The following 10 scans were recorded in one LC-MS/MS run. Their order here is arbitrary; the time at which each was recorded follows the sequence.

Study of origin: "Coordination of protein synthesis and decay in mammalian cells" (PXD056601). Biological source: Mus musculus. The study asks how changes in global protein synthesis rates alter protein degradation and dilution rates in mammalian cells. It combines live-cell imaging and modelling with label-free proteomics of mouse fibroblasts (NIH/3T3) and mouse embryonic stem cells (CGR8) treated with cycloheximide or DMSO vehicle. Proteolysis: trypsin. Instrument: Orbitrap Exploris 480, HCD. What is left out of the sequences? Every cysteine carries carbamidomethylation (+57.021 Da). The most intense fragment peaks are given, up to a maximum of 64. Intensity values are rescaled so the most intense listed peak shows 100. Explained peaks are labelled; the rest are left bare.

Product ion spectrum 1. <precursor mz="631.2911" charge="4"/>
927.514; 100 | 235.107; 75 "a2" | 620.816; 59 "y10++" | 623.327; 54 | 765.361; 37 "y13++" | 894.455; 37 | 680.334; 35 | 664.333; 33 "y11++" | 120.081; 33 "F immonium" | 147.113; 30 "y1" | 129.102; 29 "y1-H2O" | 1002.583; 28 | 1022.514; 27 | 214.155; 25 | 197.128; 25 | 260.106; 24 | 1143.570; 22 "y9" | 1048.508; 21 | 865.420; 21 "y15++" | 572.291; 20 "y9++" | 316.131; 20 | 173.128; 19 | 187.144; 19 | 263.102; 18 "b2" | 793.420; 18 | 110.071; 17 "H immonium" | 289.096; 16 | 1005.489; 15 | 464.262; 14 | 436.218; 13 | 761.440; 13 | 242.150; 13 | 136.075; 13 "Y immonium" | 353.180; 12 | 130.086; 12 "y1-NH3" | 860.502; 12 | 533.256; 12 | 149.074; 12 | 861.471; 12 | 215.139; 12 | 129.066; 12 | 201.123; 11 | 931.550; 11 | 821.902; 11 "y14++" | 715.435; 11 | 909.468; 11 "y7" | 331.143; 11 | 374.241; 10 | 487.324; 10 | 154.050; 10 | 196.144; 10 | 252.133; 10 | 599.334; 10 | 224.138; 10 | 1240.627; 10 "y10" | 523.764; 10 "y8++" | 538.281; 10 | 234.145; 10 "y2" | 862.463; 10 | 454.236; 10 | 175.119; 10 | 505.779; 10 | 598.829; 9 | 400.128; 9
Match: DFECQLSLSDSPPHCRPVYSK (confidence 0.99)
Probably mixed in: VSM(ox)PDVELNLK, 2+, precursor 630.83. Ions: y3 374.241, y4 487.324, y6 715.435, y8 927.514
Retention time: 84.0 min

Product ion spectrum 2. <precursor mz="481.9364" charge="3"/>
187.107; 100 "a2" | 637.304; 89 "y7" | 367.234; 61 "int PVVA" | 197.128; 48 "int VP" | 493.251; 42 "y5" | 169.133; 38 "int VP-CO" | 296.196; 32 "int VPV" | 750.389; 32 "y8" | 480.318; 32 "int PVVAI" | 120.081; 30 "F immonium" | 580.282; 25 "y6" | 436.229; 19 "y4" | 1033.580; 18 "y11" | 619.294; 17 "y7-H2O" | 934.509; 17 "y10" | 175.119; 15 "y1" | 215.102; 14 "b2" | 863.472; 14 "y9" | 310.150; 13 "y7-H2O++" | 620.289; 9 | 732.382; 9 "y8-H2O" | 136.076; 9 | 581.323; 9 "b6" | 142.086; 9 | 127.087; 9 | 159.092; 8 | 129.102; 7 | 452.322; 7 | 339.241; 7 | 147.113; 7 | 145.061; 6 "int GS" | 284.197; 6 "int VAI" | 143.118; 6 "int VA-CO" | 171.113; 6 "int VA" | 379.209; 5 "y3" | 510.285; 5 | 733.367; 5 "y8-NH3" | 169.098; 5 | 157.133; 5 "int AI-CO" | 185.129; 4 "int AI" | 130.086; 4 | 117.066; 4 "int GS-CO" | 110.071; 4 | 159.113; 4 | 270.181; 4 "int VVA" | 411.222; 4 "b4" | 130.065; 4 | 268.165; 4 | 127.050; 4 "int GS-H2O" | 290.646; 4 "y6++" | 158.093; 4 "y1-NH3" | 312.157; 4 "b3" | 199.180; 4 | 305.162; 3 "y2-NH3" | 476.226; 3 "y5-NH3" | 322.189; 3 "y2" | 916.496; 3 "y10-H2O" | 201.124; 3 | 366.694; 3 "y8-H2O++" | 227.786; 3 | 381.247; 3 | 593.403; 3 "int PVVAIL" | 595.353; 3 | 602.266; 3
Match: DVPVVAILGSGGGFR (confidence 0.99)
Retention time: 123.3 min

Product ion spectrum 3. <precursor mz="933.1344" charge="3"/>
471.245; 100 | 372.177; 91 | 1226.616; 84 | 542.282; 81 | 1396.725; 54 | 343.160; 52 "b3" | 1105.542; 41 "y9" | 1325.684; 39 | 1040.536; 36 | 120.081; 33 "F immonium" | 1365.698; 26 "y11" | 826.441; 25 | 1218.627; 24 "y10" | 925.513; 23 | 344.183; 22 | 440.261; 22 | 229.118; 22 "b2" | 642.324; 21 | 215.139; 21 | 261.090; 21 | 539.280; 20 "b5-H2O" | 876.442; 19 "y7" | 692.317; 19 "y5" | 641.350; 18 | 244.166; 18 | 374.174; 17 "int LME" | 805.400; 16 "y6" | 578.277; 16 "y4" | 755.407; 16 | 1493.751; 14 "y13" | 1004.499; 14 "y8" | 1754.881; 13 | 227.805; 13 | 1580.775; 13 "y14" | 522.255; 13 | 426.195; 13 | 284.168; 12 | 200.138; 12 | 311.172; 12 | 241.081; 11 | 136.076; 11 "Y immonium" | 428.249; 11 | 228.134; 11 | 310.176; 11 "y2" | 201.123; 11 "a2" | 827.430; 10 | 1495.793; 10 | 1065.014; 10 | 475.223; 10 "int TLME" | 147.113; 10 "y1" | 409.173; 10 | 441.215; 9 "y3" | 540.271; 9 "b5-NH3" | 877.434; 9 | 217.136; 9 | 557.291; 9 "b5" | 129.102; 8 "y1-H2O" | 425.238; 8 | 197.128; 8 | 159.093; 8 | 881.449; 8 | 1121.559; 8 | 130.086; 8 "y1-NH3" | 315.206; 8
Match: LDNLTLMEISSSGAFLTQALNHMYK (confidence 0.99)
Retention time: 133.9 min

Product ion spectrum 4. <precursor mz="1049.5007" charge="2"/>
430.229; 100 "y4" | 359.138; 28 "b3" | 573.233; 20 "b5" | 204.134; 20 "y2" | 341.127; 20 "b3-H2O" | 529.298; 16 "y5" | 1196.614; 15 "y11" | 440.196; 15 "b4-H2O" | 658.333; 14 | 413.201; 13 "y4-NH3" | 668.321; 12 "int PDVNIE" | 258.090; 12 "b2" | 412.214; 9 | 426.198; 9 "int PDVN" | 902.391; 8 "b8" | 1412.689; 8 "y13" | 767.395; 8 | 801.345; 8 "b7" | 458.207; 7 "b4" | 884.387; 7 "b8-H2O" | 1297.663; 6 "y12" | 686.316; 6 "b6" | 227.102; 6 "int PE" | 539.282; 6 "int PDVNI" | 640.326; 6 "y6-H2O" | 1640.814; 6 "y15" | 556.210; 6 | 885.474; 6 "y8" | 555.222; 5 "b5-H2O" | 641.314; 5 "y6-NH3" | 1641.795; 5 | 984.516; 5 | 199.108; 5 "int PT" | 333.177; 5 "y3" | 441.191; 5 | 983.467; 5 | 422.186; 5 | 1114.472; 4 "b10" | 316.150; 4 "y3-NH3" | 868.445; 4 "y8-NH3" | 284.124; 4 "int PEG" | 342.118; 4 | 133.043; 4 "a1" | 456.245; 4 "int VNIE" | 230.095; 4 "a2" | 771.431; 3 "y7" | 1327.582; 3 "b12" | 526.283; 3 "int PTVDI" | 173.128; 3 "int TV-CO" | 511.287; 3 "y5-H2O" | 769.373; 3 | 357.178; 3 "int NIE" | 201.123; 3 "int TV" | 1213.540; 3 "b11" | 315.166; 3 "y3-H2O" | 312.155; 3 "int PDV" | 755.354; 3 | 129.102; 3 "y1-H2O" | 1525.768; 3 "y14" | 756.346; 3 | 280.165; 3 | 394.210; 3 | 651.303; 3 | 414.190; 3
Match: CPTVDIDTPDVNIEVPEGK (confidence 0.99)
Retention time: 105.5 min

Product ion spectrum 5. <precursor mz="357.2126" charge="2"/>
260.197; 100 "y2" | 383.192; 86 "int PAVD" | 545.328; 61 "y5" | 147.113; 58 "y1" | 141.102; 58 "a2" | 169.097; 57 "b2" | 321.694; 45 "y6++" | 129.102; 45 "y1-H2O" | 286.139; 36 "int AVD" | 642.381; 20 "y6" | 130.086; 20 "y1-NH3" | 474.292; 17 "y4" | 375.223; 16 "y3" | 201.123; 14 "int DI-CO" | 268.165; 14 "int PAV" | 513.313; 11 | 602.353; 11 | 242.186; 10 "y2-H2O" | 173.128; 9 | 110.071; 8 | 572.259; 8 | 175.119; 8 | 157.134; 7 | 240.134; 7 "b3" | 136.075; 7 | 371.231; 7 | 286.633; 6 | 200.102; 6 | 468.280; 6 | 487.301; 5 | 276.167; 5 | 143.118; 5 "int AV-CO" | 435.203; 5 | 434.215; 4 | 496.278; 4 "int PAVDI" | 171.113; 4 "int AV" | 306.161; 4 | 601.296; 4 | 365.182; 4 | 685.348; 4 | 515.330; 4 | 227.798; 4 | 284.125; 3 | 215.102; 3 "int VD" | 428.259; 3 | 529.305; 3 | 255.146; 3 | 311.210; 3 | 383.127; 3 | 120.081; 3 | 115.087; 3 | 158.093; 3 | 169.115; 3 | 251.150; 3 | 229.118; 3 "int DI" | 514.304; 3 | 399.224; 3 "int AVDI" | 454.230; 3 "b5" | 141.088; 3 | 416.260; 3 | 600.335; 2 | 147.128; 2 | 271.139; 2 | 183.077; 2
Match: APAVDIK (confidence 0.99)
Retention time: 52.1 min

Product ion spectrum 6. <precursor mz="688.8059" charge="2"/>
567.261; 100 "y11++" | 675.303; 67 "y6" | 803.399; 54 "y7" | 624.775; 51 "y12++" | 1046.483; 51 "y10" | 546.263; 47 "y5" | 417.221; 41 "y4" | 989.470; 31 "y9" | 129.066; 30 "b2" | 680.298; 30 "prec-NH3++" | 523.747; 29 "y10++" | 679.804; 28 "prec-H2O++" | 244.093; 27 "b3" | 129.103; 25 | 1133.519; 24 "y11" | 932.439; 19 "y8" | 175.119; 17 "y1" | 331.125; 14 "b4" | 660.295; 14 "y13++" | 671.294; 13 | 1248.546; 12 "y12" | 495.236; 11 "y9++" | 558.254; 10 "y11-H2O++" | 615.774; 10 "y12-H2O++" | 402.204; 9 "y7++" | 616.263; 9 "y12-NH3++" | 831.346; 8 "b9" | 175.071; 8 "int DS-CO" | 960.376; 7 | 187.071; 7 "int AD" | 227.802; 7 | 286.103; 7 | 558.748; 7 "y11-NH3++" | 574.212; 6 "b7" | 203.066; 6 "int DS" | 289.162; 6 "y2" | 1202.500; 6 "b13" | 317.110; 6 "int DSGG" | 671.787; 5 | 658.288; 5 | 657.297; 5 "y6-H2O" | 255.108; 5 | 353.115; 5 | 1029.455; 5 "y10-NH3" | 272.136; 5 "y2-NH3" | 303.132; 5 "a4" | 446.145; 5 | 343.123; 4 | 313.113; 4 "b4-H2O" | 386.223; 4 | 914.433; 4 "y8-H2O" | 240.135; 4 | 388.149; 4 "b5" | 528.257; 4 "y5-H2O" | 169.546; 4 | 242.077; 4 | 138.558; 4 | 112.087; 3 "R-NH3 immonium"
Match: GADSGGEKEEGANR (confidence 0.99)
Retention time: 26.9 min

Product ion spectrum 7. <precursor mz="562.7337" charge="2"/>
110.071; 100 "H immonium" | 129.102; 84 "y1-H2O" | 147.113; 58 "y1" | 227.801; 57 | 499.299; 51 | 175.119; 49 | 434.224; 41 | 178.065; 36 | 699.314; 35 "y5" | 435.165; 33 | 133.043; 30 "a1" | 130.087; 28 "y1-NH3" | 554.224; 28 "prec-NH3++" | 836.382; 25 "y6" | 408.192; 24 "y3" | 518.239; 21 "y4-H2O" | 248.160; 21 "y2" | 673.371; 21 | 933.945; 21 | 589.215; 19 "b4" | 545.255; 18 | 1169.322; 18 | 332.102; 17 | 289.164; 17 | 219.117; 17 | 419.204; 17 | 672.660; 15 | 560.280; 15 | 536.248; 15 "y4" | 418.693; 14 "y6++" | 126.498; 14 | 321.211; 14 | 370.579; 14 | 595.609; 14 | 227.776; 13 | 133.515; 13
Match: CQHYQCTK (confidence 0.99)
Retention time: 28.1 min

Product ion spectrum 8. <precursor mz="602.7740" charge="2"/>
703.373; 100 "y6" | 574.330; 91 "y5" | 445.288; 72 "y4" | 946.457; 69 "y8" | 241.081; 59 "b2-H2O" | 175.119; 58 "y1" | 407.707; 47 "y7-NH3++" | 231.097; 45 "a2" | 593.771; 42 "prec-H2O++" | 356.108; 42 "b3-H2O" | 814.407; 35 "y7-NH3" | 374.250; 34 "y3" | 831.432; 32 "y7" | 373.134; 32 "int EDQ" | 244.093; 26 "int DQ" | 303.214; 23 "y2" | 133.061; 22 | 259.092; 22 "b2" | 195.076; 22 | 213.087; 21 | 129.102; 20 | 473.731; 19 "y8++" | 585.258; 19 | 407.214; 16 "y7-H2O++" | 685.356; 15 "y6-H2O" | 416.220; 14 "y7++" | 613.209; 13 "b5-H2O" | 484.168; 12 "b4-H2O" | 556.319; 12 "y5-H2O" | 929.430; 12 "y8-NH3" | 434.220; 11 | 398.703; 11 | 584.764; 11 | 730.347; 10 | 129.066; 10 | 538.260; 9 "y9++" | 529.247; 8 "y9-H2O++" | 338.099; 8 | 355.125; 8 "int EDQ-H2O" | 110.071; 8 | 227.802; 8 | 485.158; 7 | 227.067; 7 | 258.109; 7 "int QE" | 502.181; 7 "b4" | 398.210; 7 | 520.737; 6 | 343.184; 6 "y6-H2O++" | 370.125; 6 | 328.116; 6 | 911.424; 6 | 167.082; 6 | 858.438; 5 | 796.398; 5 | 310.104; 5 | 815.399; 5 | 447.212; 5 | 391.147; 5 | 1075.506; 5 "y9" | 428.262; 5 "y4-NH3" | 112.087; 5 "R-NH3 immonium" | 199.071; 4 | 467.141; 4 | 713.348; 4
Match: EEDQEEAAKR (confidence 0.99)
Retention time: 28.3 min

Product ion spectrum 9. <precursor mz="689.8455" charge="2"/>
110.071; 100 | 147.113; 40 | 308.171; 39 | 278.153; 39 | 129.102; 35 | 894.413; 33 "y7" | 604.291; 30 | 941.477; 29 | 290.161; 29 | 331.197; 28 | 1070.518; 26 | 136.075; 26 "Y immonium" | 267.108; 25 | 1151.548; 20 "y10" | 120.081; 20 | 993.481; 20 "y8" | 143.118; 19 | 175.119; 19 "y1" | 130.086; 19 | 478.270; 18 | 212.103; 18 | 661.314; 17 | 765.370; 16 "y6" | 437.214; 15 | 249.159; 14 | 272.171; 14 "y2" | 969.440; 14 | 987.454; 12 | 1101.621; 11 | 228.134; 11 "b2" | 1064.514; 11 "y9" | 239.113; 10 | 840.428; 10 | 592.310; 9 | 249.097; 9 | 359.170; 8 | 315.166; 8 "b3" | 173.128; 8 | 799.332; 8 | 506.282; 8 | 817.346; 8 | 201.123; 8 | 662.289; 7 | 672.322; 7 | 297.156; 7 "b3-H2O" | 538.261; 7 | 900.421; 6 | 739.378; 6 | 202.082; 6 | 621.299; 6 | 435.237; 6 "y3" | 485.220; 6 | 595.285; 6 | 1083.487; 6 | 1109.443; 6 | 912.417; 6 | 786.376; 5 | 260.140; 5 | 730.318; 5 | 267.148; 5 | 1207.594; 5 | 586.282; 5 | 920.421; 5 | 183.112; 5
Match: LNSAVECVAYPR (confidence 0.99)
Probably mixed in: GIHETTFNSIMK, 2+, precursor 689.34. Ions: y1 147.113, y2 278.153, b3 308.171, b4 437.214, y4 478.270, b5 538.261, y5 592.310, y6 739.378, b7 786.376, y7 840.428, b8 900.421, y8 941.477, b9 987.454, y9 1070.518
Retention time: 75.6 min

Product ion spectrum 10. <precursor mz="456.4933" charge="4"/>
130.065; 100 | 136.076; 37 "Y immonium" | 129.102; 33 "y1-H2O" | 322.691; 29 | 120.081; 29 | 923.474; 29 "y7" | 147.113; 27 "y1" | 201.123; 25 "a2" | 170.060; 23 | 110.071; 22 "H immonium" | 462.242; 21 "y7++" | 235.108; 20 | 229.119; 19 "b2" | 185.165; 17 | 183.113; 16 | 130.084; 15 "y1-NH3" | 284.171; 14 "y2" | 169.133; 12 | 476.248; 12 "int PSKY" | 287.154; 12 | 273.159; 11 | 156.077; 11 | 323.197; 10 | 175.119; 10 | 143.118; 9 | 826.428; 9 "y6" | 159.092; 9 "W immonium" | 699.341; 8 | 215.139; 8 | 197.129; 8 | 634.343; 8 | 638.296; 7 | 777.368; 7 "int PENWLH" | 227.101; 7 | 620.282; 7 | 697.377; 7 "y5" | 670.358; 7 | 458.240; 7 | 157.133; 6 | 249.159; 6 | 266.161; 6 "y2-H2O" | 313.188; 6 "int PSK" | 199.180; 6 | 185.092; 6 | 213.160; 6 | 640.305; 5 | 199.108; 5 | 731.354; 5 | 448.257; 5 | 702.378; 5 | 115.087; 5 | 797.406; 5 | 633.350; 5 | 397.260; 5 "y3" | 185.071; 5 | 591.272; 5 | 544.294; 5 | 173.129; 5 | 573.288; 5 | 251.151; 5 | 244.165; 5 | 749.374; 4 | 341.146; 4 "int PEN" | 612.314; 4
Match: LDPSKYPVPENWLHK (confidence 0.99)
Retention time: 93.6 min